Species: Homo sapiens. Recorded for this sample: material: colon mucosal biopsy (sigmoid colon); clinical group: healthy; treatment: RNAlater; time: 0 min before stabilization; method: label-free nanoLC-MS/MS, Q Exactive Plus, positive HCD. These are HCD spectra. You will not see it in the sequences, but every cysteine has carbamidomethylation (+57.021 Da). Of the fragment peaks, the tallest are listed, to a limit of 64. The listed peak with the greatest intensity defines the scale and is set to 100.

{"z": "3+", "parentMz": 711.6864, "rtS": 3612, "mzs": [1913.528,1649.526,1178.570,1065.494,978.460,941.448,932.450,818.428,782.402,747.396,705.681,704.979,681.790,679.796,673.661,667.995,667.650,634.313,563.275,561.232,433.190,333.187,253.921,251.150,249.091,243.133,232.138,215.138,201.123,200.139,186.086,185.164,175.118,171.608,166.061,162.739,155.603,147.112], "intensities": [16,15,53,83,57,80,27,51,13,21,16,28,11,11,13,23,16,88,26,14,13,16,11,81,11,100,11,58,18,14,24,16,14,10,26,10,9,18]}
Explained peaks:
y1 175.118
y3 333.187
y5 563.275
y6 634.313
y7 747.396
y8 818.428
y9 978.460
y10 1065.494
y11 1178.570
parent-H2O+++ 705.681
Call: [+42.0106]-EQEKRIEISCALATEASR
Confidence: high, 90%
Lower-ranked matches: none
PTMs: acetylation on the N-terminus
Molecular formula: C87H149N27O33S
Monoisotopic mass: 2132.0532 Da
Matched intensity: 38%
Cleavages seen: 9 of 17
From protein: Pleckstrin homology domain-containing family A member 6 (PLEKHA6, Q9Y2H5)
Protein's organism: Homo sapiens
Observed mass: 2132.037 Da
Residues the ladder does not order: E1-E7, T14-E15, A16-S17